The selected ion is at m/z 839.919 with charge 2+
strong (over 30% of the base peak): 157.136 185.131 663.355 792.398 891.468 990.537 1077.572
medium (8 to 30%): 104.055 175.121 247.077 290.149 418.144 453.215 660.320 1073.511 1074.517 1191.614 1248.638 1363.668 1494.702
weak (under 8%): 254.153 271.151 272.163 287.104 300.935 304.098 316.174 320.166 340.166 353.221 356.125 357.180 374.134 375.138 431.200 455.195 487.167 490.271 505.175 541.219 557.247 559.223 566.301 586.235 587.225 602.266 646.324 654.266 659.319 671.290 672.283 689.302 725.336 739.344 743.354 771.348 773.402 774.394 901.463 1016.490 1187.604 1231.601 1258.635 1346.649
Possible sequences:
  AIMDGNSVVEPLYDR (very strong)
Monoisotopic mass: 1677.8032 Da
Share of listed intensity explained: 82%
Backbone bonds with an ion: 13 of 14
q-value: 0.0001
Measured neutral mass: 1677.823 Da
Peak identities: 104.055 (imm. M); 157.136 (a2+); 175.121 (y1+); 185.131 (b2+); 247.077 (internal MD); 287.104 (internal DGN); 290.149 (y2+); 304.098 (internal MDG); 316.174 (b3+); 374.134 (internal DGNS); 418.144 (internal MDGN); 431.200 (b4+); 453.215 (y3+); 566.301 (y4+); 602.266 (b6+); 646.324 (y5-NH3+); 663.355 (y5+); 671.290 (b7-H2O+); 689.302 (b7+); 739.344 (y13-NH3++); 771.348 (b8-NH3+); 774.394 (y6-H2O+); 792.398 (y6+); 891.468 (y7+); 990.537 (y8+); 1016.490 (b10+); 1077.572 (y9+); 1191.614 (y10+); 1231.601 (y11-NH3+); 1248.638 (y11+); 1346.649 (y12-NH3+); 1363.668 (y12+); 1494.702 (y13+)

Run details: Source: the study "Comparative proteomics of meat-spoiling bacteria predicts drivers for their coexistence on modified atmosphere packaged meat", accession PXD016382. Conditions of this sample: material: bacterial cells; medium: meat simulation medium; time: exponential growth phase. Digested with trypsin. Acquisition details: instrument Q Exactive HF-X, fragmentation HCD.